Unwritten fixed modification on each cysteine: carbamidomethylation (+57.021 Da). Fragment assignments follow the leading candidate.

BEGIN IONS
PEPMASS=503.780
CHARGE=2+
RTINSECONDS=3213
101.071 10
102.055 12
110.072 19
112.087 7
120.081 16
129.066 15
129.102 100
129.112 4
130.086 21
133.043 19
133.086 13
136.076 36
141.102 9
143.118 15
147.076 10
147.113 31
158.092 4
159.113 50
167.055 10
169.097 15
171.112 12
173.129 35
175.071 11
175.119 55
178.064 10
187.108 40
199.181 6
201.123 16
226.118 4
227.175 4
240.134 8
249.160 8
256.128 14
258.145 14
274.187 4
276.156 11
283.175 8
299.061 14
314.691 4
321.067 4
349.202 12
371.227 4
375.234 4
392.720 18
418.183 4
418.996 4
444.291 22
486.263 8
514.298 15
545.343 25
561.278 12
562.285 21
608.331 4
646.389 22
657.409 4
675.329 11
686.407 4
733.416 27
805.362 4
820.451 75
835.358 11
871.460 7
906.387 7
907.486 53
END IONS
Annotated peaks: 175.119 -> y1, 274.187 -> y2, 444.291 -> y4, 545.343 -> y5, 646.389 -> y6, 733.416 -> y7, 820.451 -> y8, 907.486 -> y9, 187.108 -> b2, 158.092 -> y1-NH3, 314.691 -> y6-H2O 2+, 169.097 -> b2-H2O, 256.128 -> b3-H2O, 159.113 -> a2, 371.227 -> int. TGLV, 112.087 -> imm. R-NH3, 129.112 -> imm. R
Suggested sequence: VSSSTTGLVR (near certain, 99%)
Modified residues: none
Molecular formula: C41H75N13O16
Calculated monoisotopic mass: 1005.5455 Da
Species: Homo sapiens
Neutral mass: 1005.545 Da
Order not fixed by the main ion series: G7-L8

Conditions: The sample comes from Homo sapiens. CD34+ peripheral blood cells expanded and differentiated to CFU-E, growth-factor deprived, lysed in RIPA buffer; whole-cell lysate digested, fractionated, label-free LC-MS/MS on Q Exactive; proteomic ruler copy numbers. Recorded for this sample: strain: primary erythroid progenitor (CFU-E) cells; material: whole cell lysate; clinical group: healthy donor; treatment: unstimulated, growth factor deprived; method: label-free LC-MS/MS, Q Exactive. Cleavage enzyme: trypsin. Fragmentation type: HCD.